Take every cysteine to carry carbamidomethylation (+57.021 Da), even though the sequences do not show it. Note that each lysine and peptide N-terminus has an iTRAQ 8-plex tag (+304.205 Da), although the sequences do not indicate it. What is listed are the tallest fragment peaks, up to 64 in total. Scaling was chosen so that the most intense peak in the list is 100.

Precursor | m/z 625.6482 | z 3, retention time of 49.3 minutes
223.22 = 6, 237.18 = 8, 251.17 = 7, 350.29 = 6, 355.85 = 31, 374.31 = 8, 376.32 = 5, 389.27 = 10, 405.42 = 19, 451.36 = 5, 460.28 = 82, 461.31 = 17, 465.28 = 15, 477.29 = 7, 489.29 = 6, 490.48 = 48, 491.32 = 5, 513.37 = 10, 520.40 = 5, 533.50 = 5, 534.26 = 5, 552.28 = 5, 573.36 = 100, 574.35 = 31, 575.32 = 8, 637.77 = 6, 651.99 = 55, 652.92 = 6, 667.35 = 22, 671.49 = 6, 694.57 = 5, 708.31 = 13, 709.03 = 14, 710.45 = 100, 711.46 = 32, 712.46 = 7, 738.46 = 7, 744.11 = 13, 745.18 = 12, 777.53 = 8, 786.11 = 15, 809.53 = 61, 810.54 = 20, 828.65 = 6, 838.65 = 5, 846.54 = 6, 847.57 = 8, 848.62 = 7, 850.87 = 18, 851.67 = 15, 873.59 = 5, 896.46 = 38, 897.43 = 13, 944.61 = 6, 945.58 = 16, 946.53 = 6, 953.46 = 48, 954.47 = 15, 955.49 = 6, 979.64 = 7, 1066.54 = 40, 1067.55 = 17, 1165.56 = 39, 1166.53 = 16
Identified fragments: 355.85 (y6 2+); 389.27 (y3); 405.42 (y7 2+); 460.28 (y4); 461.31 (y4 iso1); 465.28 (b1); 490.48 (y9 2+); 552.28 (b2); 573.36 (y5); 574.35 (y5 iso1); 651.99 (b9 2+); 667.35 (b3); 708.31 (b10 2+); 710.45 (y6); 711.46 (y6 iso1); 744.11 (b11 2+); 809.53 (y7); 810.54 (y7 iso1); 850.87 (b13 2+); 896.46 (b5); 897.43 (b5 iso1); 953.46 (b6); 954.47 (b6 iso1); 979.64 (y9); 1066.54 (b7); 1067.55 (b7 iso1); 1165.56 (b8); 1166.53 (b8 iso1)
Match: CSDNDGIVHIAVDR
Estimated probability: 99%
Chemical formula: C70[13C]7H127N24[15N]O27S
Mass error: -1.7 ppm
Intensity explained: 78%
Bonds covered: 11 of 13
Observed mass: 1873.923 Da
Order not fixed by the main ion series: N4-D5, V12-D13

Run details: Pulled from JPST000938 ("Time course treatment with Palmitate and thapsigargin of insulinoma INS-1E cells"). Species of origin: Rattus rattus. Recorded for this sample: material: INS-1E insulinoma cells; strain: INS-1E. Digested with trypsin. Spectra were recorded on LTQ Orbitrap Velos using CID fragmentation. Fragment masses are of low resolution, good to about 0.5 m/z.